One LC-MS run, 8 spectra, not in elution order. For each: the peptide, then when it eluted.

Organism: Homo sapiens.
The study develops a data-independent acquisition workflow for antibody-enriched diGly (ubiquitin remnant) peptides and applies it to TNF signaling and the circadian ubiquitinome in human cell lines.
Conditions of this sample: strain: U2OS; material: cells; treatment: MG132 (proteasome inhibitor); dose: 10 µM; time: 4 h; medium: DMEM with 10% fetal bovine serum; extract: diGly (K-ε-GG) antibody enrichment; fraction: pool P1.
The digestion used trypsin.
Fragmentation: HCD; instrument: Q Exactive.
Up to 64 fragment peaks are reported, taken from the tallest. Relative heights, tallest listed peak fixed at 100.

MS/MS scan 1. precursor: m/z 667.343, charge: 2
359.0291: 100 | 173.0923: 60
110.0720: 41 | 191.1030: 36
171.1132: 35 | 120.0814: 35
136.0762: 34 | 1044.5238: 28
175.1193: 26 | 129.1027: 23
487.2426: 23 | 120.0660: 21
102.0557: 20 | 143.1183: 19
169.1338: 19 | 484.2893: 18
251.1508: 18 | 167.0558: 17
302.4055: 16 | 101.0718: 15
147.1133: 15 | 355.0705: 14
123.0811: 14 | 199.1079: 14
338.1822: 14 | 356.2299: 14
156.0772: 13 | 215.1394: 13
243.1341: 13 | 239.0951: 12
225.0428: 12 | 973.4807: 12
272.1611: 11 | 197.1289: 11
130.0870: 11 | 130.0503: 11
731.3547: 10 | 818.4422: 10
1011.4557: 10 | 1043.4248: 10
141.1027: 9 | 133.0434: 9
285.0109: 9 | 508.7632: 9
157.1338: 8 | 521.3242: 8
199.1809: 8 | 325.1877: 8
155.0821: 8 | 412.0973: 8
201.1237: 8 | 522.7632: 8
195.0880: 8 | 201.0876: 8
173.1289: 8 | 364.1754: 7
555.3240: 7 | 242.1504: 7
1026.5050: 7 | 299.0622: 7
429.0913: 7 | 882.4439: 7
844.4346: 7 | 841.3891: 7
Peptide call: K[+114.0429]LQSC[+57.0215]LEAVAT [confident]
What each peak is:
359.0291: 100 unassigned | 173.0923: 60 y2-H2O
110.0720: 41 unassigned | 191.1030: 36 y2
171.1132: 35 unassigned | 120.0814: 35 unassigned
136.0762: 34 unassigned | 1044.5238: 28 b8
175.1193: 26 unassigned | 129.1027: 23 unassigned
487.2426: 23 b7^2 | 120.0660: 21 y1
102.0557: 20 y1-H2O | 143.1183: 19 unassigned
169.1338: 19 unassigned | 484.2893: 18 b3
251.1508: 18 unassigned | 167.0558: 17 unassigned
302.4055: 16 unassigned | 101.0718: 15 imm Q
147.1133: 15 unassigned | 355.0705: 14 unassigned
123.0811: 14 unassigned | 199.1079: 14 unassigned
338.1822: 14 unassigned | 356.2299: 14 b2
156.0772: 13 unassigned | 215.1394: 13 unassigned
243.1341: 13 unassigned | 239.0951: 12 unassigned
225.0428: 12 unassigned | 973.4807: 12 b7
272.1611: 11 y3-H2O | 197.1289: 11 unassigned
130.0870: 11 unassigned | 130.0503: 11 unassigned
731.3547: 10 b5 | 818.4422: 10 unassigned
1011.4557: 10 unassigned | 1043.4248: 10 unassigned
141.1027: 9 unassigned | 133.0434: 9 imm C(cam)
285.0109: 9 unassigned | 508.7632: 9 unassigned
157.1338: 8 unassigned | 521.3242: 8 unassigned
199.1809: 8 unassigned | 325.1877: 8 unassigned
155.0821: 8 unassigned | 412.0973: 8 unassigned
201.1237: 8 unassigned | 522.7632: 8 b8^2
195.0880: 8 unassigned | 201.0876: 8 unassigned
173.1289: 8 unassigned | 364.1754: 7 unassigned
555.3240: 7 unassigned | 242.1504: 7 internal AVA
1026.5050: 7 b8-H2O | 299.0622: 7 unassigned
429.0913: 7 unassigned | 882.4439: 7 unassigned
844.4346: 7 b6 | 841.3891: 7 unassigned
RT: 51.9 min

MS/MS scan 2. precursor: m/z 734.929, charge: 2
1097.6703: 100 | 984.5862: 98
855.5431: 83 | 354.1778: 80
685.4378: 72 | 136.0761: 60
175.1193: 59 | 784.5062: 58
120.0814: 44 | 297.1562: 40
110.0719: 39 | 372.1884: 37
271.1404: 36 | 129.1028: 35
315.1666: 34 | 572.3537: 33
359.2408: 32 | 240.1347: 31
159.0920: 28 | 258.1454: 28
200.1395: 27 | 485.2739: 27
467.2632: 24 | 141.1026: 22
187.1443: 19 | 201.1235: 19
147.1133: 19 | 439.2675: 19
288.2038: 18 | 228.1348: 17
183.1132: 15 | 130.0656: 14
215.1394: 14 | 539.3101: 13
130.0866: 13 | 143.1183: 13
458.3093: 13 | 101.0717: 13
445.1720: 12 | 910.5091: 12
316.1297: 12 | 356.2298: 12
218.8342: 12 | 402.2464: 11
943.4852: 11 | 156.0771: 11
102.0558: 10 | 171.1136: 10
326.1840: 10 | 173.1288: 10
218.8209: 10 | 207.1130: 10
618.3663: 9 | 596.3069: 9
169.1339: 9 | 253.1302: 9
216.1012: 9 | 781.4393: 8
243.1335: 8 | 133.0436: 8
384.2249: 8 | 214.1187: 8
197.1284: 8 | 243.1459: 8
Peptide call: EK[+114.0429]LEAVLNVALR [confident]
What each peak is:
1097.6703: 100 y10 | 984.5862: 98 y9
855.5431: 83 y8 | 354.1778: 80 b2-H2O
685.4378: 72 y6 | 136.0761: 60 unassigned
175.1193: 59 y1 | 784.5062: 58 y7
120.0814: 44 unassigned | 297.1562: 40 unassigned
110.0719: 39 unassigned | 372.1884: 37 b2
271.1404: 36 unassigned | 129.1028: 35 unassigned
315.1666: 34 unassigned | 572.3537: 33 y5
359.2408: 32 y3 | 240.1347: 31 unassigned
159.0920: 28 unassigned | 258.1454: 28 unassigned
200.1395: 27 internal LN-CO | 485.2739: 27 b3
467.2632: 24 b3-H2O | 141.1026: 22 unassigned
187.1443: 19 unassigned | 201.1235: 19 unassigned
147.1133: 19 unassigned | 439.2675: 19 unassigned
288.2038: 18 y2 | 228.1348: 17 internal LN
183.1132: 15 unassigned | 130.0656: 14 unassigned
215.1394: 14 internal LE-CO | 539.3101: 13 unassigned
130.0866: 13 unassigned | 143.1183: 13 internal AV-CO
458.3093: 13 y4 | 101.0717: 13 unassigned
445.1720: 12 unassigned | 910.5091: 12 unassigned
316.1297: 12 unassigned | 356.2298: 12 internal K[+114.0429]L
218.8342: 12 unassigned | 402.2464: 11 unassigned
943.4852: 11 unassigned | 156.0771: 11 unassigned
102.0558: 10 a1 | 171.1136: 10 internal AV
326.1840: 10 unassigned | 173.1288: 10 unassigned
218.8209: 10 unassigned | 207.1130: 10 unassigned
618.3663: 9 unassigned | 596.3069: 9 b4-H2O
169.1339: 9 unassigned | 253.1302: 9 unassigned
216.1012: 9 unassigned | 781.4393: 8 unassigned
243.1335: 8 internal LE | 133.0436: 8 unassigned
384.2249: 8 unassigned | 214.1187: 8 internal NV
197.1284: 8 unassigned | 243.1459: 8 unassigned
RT: 75.4 min

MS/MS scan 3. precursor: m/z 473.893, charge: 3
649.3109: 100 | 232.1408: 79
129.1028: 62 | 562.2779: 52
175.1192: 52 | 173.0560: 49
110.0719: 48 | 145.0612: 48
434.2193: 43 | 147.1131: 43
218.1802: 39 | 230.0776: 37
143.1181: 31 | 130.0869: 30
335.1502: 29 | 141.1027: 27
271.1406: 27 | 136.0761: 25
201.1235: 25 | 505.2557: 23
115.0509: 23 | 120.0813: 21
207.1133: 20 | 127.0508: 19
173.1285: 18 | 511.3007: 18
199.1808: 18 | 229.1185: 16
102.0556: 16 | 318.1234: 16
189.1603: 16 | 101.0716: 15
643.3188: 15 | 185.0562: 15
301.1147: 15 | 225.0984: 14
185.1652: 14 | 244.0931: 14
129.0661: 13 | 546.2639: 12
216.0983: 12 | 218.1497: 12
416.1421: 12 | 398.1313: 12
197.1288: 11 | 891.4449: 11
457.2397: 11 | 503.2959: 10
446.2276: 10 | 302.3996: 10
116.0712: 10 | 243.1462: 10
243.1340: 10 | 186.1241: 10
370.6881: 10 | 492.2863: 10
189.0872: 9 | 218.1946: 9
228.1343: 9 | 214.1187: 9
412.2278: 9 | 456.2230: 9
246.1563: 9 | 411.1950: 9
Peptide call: DGGADLK[+114.0429]SGAVC[+57.0215]R [confident]
What each peak is:
649.3109: 100 y6 | 232.1408: 79 unassigned
129.1028: 62 unassigned | 562.2779: 52 y5
175.1192: 52 y1 | 173.0560: 49 b2
110.0719: 48 unassigned | 145.0612: 48 a2
434.2193: 43 y3 | 147.1131: 43 unassigned
218.1802: 39 unassigned | 230.0776: 37 b3
143.1181: 31 unassigned | 130.0869: 30 unassigned
335.1502: 29 y2 | 141.1027: 27 unassigned
271.1406: 27 unassigned | 136.0761: 25 unassigned
201.1235: 25 unassigned | 505.2557: 23 y4
115.0509: 23 unassigned | 120.0813: 21 unassigned
207.1133: 20 unassigned | 127.0508: 19 unassigned
173.1285: 18 unassigned | 511.3007: 18 unassigned
199.1808: 18 unassigned | 229.1185: 16 unassigned
102.0556: 16 unassigned | 318.1234: 16 y2-NH3
189.1603: 16 unassigned | 101.0716: 15 unassigned
643.3188: 15 unassigned | 185.0562: 15 unassigned
301.1147: 15 b4 | 225.0984: 14 unassigned
185.1652: 14 unassigned | 244.0931: 14 internal GAD
129.0661: 13 unassigned | 546.2639: 12 unassigned
216.0983: 12 internal SGA | 218.1497: 12 unassigned
416.1421: 12 b5 | 398.1313: 12 b5-H2O
197.1288: 11 unassigned | 891.4449: 11 y7
457.2397: 11 unassigned | 503.2959: 10 unassigned
446.2276: 10 y7^2 | 302.3996: 10 unassigned
116.0712: 10 unassigned | 243.1462: 10 unassigned
243.1340: 10 unassigned | 186.1241: 10 unassigned
370.6881: 10 unassigned | 492.2863: 10 unassigned
189.0872: 9 unassigned | 218.1946: 9 unassigned
228.1343: 9 internal GAV | 214.1187: 9 unassigned
412.2278: 9 unassigned | 456.2230: 9 unassigned
246.1563: 9 unassigned | 411.1950: 9 unassigned
RT: 25.0 min

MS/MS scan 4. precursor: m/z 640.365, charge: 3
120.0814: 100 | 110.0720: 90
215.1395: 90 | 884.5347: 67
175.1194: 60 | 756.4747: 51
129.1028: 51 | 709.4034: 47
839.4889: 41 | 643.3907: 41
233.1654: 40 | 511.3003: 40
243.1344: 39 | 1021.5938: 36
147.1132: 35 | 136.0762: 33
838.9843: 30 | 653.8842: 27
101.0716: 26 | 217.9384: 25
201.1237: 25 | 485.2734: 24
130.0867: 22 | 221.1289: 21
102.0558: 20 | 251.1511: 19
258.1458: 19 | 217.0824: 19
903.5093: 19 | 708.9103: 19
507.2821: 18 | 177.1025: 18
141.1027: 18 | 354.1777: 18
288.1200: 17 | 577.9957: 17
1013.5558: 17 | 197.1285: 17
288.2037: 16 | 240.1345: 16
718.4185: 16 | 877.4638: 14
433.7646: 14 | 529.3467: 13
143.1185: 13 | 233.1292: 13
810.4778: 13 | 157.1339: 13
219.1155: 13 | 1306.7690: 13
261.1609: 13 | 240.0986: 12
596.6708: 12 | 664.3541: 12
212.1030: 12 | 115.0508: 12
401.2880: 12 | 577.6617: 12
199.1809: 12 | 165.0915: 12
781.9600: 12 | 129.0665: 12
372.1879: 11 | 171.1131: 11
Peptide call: IEK[+114.0429]QATLHQLNQILR [confident]
What each peak is:
120.0814: 100 unassigned | 110.0720: 90 imm H
215.1395: 90 a2 | 884.5347: 67 y7
175.1194: 60 y1 | 756.4747: 51 y6
129.1028: 51 unassigned | 709.4034: 47 y12-NH3^2
839.4889: 41 y13^2 13C | 643.3907: 41 y5
233.1654: 40 unassigned | 511.3003: 40 y8^2
243.1344: 39 b2 | 1021.5938: 36 y8
147.1132: 35 unassigned | 136.0762: 33 unassigned
838.9843: 30 y13^2 | 653.8842: 27 y11^2
101.0716: 26 imm Q | 217.9384: 25 unassigned
201.1237: 25 unassigned | 485.2734: 24 b3
130.0867: 22 unassigned | 221.1289: 21 unassigned
102.0558: 20 imm E | 251.1511: 19 internal LH
258.1458: 19 unassigned | 217.0824: 19 unassigned
903.5093: 19 y14^2 | 708.9103: 19 y12-H2O^2
507.2821: 18 unassigned | 177.1025: 18 unassigned
141.1027: 18 unassigned | 354.1777: 18 internal EK[+114.0429]-H2O
288.1200: 17 unassigned | 577.9957: 17 unassigned
1013.5558: 17 unassigned | 197.1285: 17 unassigned
288.2037: 16 y2 | 240.1345: 16 unassigned
718.4185: 16 unassigned | 877.4638: 14 unassigned
433.7646: 14 unassigned | 529.3467: 13 y4
143.1185: 13 unassigned | 233.1292: 13 unassigned
810.4778: 13 unassigned | 157.1339: 13 unassigned
219.1155: 13 unassigned | 1306.7690: 13 y11
261.1609: 13 unassigned | 240.0986: 12 unassigned
596.6708: 12 unassigned | 664.3541: 12 unassigned
212.1030: 12 unassigned | 115.0508: 12 unassigned
401.2880: 12 y3 | 577.6617: 12 unassigned
199.1809: 12 unassigned | 165.0915: 12 unassigned
781.9600: 12 unassigned | 129.0665: 12 unassigned
372.1879: 11 internal EK[+114.0429] | 171.1131: 11 unassigned
RT: 66.5 min

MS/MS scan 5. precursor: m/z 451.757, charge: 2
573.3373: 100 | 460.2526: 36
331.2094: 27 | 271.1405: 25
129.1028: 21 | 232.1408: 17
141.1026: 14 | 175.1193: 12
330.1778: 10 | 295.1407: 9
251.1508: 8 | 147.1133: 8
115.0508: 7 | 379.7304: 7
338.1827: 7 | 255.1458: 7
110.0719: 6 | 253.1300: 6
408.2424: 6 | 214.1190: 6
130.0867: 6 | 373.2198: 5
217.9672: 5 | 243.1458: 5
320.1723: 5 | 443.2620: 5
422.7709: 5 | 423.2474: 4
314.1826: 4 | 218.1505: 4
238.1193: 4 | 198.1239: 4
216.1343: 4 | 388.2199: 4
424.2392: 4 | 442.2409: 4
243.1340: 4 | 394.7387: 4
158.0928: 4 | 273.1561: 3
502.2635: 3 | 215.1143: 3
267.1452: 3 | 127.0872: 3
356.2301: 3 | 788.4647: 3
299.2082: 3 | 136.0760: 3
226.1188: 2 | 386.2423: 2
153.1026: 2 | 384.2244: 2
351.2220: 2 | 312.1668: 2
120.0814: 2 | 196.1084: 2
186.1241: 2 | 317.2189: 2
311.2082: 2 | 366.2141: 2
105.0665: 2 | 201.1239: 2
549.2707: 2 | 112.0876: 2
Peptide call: SK[+114.0429]LEVGR [confident]
What each peak is:
573.3373: 100 y5 | 460.2526: 36 y4
331.2094: 27 y3 | 271.1405: 25 unassigned
129.1028: 21 unassigned | 232.1408: 17 y2
141.1026: 14 unassigned | 175.1193: 12 y1
330.1778: 10 b2 | 295.1407: 9 unassigned
251.1508: 8 unassigned | 147.1133: 8 unassigned
115.0508: 7 unassigned | 379.7304: 7 unassigned
338.1827: 7 unassigned | 255.1458: 7 unassigned
110.0719: 6 unassigned | 253.1300: 6 unassigned
408.2424: 6 y6^2 | 214.1190: 6 unassigned
130.0867: 6 unassigned | 373.2198: 5 unassigned
217.9672: 5 unassigned | 243.1458: 5 unassigned
320.1723: 5 unassigned | 443.2620: 5 b3
422.7709: 5 unassigned | 423.2474: 4 unassigned
314.1826: 4 y3-NH3 | 218.1505: 4 unassigned
238.1193: 4 unassigned | 198.1239: 4 unassigned
216.1343: 4 unassigned | 388.2199: 4 unassigned
424.2392: 4 unassigned | 442.2409: 4 y4-H2O
243.1340: 4 internal LE | 394.7387: 4 unassigned
158.0928: 4 y1-NH3 | 273.1561: 3 unassigned
502.2635: 3 unassigned | 215.1143: 3 y2-NH3
267.1452: 3 unassigned | 127.0872: 3 unassigned
356.2301: 3 internal K[+114.0429]L | 788.4647: 3 unassigned
299.2082: 3 unassigned | 136.0760: 3 unassigned
226.1188: 2 unassigned | 386.2423: 2 unassigned
153.1026: 2 unassigned | 384.2244: 2 unassigned
351.2220: 2 unassigned | 312.1668: 2 b2-H2O
120.0814: 2 unassigned | 196.1084: 2 unassigned
186.1241: 2 unassigned | 317.2189: 2 unassigned
311.2082: 2 unassigned | 366.2141: 2 unassigned
105.0665: 2 unassigned | 201.1239: 2 unassigned
549.2707: 2 unassigned | 112.0876: 2 imm R-NH3
RT: 16.4 min

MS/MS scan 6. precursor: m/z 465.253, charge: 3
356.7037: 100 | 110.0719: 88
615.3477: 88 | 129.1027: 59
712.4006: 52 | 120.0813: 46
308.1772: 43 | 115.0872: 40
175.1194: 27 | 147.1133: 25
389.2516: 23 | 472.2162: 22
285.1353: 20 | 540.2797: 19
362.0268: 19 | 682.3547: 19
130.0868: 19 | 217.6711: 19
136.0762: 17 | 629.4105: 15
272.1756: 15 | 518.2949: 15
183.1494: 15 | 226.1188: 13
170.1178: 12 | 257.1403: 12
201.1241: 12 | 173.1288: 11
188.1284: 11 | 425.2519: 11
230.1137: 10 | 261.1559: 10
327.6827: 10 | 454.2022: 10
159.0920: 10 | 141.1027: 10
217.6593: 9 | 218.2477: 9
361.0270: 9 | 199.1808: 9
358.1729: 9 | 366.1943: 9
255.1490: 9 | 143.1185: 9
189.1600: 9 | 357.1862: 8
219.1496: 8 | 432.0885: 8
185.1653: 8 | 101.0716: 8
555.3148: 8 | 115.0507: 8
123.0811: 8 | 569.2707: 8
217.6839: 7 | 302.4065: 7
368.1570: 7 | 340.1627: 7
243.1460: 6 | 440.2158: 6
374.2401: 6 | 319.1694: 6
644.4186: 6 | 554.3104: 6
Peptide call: NK[+114.0429]DPIPPELTR [confident]
What each peak is:
356.7037: 100 y6^2 | 110.0719: 88 unassigned
615.3477: 88 y5 | 129.1027: 59 unassigned
712.4006: 52 y6 | 120.0813: 46 unassigned
308.1772: 43 y5^2 | 115.0872: 40 unassigned
175.1194: 27 y1 | 147.1133: 25 unassigned
389.2516: 23 y3 | 472.2162: 22 b3
285.1353: 20 b4^2 | 540.2797: 19 unassigned
362.0268: 19 unassigned | 682.3547: 19 b5
130.0868: 19 unassigned | 217.6711: 19 unassigned
136.0762: 17 unassigned | 629.4105: 15 unassigned
272.1756: 15 unassigned | 518.2949: 15 y4
183.1494: 15 unassigned | 226.1188: 13 unassigned
170.1178: 12 unassigned | 257.1403: 12 unassigned
201.1241: 12 unassigned | 173.1288: 11 unassigned
188.1284: 11 unassigned | 425.2519: 11 unassigned
230.1137: 10 unassigned | 261.1559: 10 unassigned
327.6827: 10 unassigned | 454.2022: 10 b3-H2O
159.0920: 10 unassigned | 141.1027: 10 unassigned
217.6593: 9 unassigned | 218.2477: 9 unassigned
361.0270: 9 unassigned | 199.1808: 9 unassigned
358.1729: 9 unassigned | 366.1943: 9 unassigned
255.1490: 9 unassigned | 143.1185: 9 unassigned
189.1600: 9 unassigned | 357.1862: 8 b2
219.1496: 8 unassigned | 432.0885: 8 unassigned
185.1653: 8 unassigned | 101.0716: 8 unassigned
555.3148: 8 unassigned | 115.0507: 8 unassigned
123.0811: 8 unassigned | 569.2707: 8 b4
217.6839: 7 unassigned | 302.4065: 7 unassigned
368.1570: 7 unassigned | 340.1627: 7 b2-NH3
243.1460: 6 unassigned | 440.2158: 6 unassigned
374.2401: 6 unassigned | 319.1694: 6 unassigned
644.4186: 6 unassigned | 554.3104: 6 unassigned
RT: 47.7 min

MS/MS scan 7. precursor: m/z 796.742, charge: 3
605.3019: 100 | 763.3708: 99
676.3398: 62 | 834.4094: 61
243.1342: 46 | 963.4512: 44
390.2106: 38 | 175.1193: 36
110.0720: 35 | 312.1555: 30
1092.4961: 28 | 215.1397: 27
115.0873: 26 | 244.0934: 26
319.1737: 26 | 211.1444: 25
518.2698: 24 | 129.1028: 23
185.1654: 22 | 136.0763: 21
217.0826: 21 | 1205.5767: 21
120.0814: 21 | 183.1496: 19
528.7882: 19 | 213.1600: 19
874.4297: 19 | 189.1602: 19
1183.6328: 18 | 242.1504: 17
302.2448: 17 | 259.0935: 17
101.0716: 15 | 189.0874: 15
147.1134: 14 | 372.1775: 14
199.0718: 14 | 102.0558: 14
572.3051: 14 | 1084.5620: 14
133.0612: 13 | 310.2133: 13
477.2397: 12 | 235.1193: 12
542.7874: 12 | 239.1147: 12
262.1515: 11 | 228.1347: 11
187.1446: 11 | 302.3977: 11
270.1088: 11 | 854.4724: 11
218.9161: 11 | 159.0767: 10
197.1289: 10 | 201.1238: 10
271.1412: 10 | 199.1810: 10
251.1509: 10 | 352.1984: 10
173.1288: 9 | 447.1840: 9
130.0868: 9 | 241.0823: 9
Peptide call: DTLK[+114.0429]TSNPLVLEEASASQAGSR [confident]
What each peak is:
605.3019: 100 y6 | 763.3708: 99 y8
676.3398: 62 y7 | 834.4094: 61 y9
243.1342: 46 internal LE | 963.4512: 44 y10
390.2106: 38 y4 | 175.1193: 36 y1
110.0720: 35 unassigned | 312.1555: 30 b3-H2O
1092.4961: 28 y11 | 215.1397: 27 internal TL
115.0873: 26 unassigned | 244.0934: 26 unassigned
319.1737: 26 y3 | 211.1444: 25 internal PL
518.2698: 24 y5 | 129.1028: 23 unassigned
185.1654: 22 internal LV-CO | 136.0763: 21 unassigned
217.0826: 21 b2 | 1205.5767: 21 y12
120.0814: 21 unassigned | 183.1496: 19 internal PL-CO
528.7882: 19 unassigned | 213.1600: 19 internal LV
874.4297: 19 b7 | 189.1602: 19 unassigned
1183.6328: 18 b10 | 242.1504: 17 unassigned
302.2448: 17 unassigned | 259.0935: 17 internal EE
101.0716: 15 imm Q | 189.0874: 15 a2
147.1134: 14 unassigned | 372.1775: 14 internal LEE
199.0718: 14 b2-H2O | 102.0558: 14 imm E
572.3051: 14 b4 | 1084.5620: 14 b9
133.0612: 13 unassigned | 310.2133: 13 internal PLV
477.2397: 12 b8-H2O^2 | 235.1193: 12 unassigned
542.7874: 12 b9^2 | 239.1147: 12 unassigned
262.1515: 11 y2 | 228.1347: 11 unassigned
187.1446: 11 internal TL-CO | 302.3977: 11 unassigned
270.1088: 11 unassigned | 854.4724: 11 unassigned
218.9161: 11 unassigned | 159.0767: 10 internal AS
197.1289: 10 internal TL-H2O | 201.1238: 10 unassigned
271.1412: 10 unassigned | 199.1810: 10 unassigned
251.1509: 10 unassigned | 352.1984: 10 unassigned
173.1288: 9 unassigned | 447.1840: 9 unassigned
130.0868: 9 unassigned | 241.0823: 9 internal EE-H2O
RT: 68.4 min

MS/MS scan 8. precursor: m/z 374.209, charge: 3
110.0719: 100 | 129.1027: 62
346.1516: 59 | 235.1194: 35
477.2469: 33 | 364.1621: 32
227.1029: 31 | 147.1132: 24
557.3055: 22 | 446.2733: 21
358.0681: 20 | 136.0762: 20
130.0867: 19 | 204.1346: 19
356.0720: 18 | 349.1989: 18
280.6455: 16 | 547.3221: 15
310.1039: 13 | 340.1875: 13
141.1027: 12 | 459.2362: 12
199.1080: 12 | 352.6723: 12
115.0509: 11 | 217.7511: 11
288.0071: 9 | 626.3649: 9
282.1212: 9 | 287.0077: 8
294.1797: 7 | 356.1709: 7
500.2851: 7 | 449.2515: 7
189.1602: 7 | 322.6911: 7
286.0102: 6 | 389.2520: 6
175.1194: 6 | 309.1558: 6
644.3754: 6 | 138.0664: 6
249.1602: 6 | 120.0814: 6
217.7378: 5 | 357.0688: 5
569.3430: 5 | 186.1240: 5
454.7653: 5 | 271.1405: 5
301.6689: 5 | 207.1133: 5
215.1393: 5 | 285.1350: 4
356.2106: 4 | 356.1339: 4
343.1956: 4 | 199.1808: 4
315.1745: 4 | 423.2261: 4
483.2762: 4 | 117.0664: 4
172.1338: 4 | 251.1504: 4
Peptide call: HPELPTK[+114.0429]GK [confident]
What each peak is:
110.0719: 100 imm H | 129.1027: 62 y1-H2O
346.1516: 59 b3-H2O | 235.1194: 35 b2
477.2469: 33 b4 | 364.1621: 32 b3
227.1029: 31 internal PE | 147.1132: 24 y1
557.3055: 22 unassigned | 446.2733: 21 y3
358.0681: 20 unassigned | 136.0762: 20 unassigned
130.0867: 19 y1-NH3 | 204.1346: 19 y2
356.0720: 18 unassigned | 349.1989: 18 unassigned
280.6455: 16 unassigned | 547.3221: 15 y4
310.1039: 13 unassigned | 340.1875: 13 internal PEL
141.1027: 12 unassigned | 459.2362: 12 b4-H2O
199.1080: 12 internal PT | 352.6723: 12 unassigned
115.0509: 11 unassigned | 217.7511: 11 unassigned
288.0071: 9 unassigned | 626.3649: 9 y5-H2O
282.1212: 9 unassigned | 287.0077: 8 unassigned
294.1797: 7 unassigned | 356.1709: 7 unassigned
500.2851: 7 unassigned | 449.2515: 7 a4
189.1602: 7 unassigned | 322.6911: 7 y5^2
286.0102: 6 unassigned | 389.2520: 6 unassigned
175.1194: 6 unassigned | 309.1558: 6 unassigned
644.3754: 6 y5 | 138.0664: 6 unassigned
249.1602: 6 unassigned | 120.0814: 6 unassigned
217.7378: 5 unassigned | 357.0688: 5 unassigned
569.3430: 5 unassigned | 186.1240: 5 y2-H2O
454.7653: 5 unassigned | 271.1405: 5 unassigned
301.6689: 5 unassigned | 207.1133: 5 unassigned
215.1393: 5 unassigned | 285.1350: 4 unassigned
356.2106: 4 unassigned | 356.1339: 4 unassigned
343.1956: 4 unassigned | 199.1808: 4 unassigned
315.1745: 4 unassigned | 423.2261: 4 unassigned
483.2762: 4 y8-H2O^2 | 117.0664: 4 unassigned
172.1338: 4 unassigned | 251.1504: 4 unassigned
RT: 17.7 min